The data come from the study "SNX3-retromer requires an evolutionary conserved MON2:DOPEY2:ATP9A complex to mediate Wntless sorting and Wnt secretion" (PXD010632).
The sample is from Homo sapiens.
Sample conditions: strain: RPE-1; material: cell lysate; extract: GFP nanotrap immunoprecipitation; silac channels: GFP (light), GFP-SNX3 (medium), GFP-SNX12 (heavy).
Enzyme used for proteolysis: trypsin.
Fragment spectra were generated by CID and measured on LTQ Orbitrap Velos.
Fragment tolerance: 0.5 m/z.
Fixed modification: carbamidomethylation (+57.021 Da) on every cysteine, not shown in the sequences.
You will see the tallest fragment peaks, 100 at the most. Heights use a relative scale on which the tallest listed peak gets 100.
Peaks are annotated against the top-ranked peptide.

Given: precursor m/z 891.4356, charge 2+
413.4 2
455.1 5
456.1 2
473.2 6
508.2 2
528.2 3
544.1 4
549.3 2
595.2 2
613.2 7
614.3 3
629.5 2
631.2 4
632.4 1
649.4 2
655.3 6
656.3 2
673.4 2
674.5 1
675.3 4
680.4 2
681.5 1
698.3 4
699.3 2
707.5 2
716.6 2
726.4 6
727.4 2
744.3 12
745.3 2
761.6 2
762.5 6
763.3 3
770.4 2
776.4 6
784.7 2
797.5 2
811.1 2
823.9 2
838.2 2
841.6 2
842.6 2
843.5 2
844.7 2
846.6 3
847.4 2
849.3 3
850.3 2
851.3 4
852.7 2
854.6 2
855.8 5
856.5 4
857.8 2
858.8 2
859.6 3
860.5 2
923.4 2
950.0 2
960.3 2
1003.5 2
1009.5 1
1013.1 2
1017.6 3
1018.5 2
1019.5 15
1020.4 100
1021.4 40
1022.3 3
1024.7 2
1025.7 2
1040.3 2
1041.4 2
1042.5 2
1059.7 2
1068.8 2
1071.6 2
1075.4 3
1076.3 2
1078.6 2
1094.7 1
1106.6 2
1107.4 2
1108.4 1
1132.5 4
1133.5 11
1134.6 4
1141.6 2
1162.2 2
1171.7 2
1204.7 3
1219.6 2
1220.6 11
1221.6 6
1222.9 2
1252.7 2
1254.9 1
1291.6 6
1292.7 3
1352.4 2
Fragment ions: 1020.4 (y8), 1021.4 (y8 M+1), 744.3 (b7-H2O), 1220.6 (y10), 1133.5 (y9), 776.4 (y6), 473.2 (b4-H2O), 1291.6 (y11), 762.5 (b7), 1221.6 (y10 M+1), 631.2 (b6-H2O), 675.3 (y5), 544.1 (b5-H2O), 1134.6 (y9 M+1), 1292.7 (y11 M+1), 528.2 (y4), 763.3 (b7 M+1), 770.4 (y13(2+)), 923.4 (y7), 745.3 (b7-H2O M+1), 632.4 (b6-H2O M+1)
Suggested sequence: ELTM[+15.9949]ASLPFTFDVER[+10.0083]
Reliability: 0.99
Molecular formula: C73[13C]6H122N14[15N]4O26S
Error: -0.8 ppm
Explained intensity: 55%
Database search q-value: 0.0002
Source protein: 5'-3' exoribonuclease 2 (XRN2, Q9H0D6)
Residues: 316-330
Neutral mass: 1780.857 Da
Residues whose order the peaks leave open: E1-L2, T3-M4, D12-R15